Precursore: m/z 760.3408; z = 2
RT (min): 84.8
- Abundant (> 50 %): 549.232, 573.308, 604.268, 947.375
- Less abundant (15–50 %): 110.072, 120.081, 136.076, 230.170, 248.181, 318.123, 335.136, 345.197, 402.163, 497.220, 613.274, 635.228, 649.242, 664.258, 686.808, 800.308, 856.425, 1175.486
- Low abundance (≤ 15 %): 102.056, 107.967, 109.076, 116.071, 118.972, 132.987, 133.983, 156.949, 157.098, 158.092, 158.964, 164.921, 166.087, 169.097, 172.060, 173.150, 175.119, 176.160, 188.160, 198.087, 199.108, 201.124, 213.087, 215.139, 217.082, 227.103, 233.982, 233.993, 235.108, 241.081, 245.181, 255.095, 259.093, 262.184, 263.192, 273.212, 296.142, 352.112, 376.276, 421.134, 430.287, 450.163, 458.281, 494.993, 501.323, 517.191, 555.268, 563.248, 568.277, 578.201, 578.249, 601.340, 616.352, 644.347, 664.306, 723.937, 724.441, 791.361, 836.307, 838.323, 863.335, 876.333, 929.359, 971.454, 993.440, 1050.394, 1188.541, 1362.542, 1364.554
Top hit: [TMT6plex]-DLDAPDDVDFF with a sodium ion in place of a proton (+21.982 Da) (unlocalised), probability 0.90
Protein's organism: Mus musculus
Precursor neutral mass: 1518.667 Da
Interpreted peaks: [(573.308, "b3"), (549.232, "y4"), (947.375, "y8"), (345.197, "b1"), (230.170, "intact tag"), (120.081, "imm F"), (664.258, "y5"), (856.425, "b6"), (1175.486, "y10"), (971.454, "b7"), (644.347, "b4"), (458.281, "b2"), (430.287, "a2"), (166.087, "y1"), (352.112, "int DVD[Cation:Na]"), (876.333, "y7"), (450.163, "y3"), (616.352, "a4"), (929.359, "y8-18")]

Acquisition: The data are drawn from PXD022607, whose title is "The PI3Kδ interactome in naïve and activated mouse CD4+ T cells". Sample from Mus musculus. Sample conditions: material: CD4+ T cell blasts; extract: streptavidin affinity purification; mixed: p110δ-AviTag vs control pull-down, unstimulated vs TCR-stimulated. Peptides were produced with trypsin as the protease. Setup: Q Exactive Plus, HCD.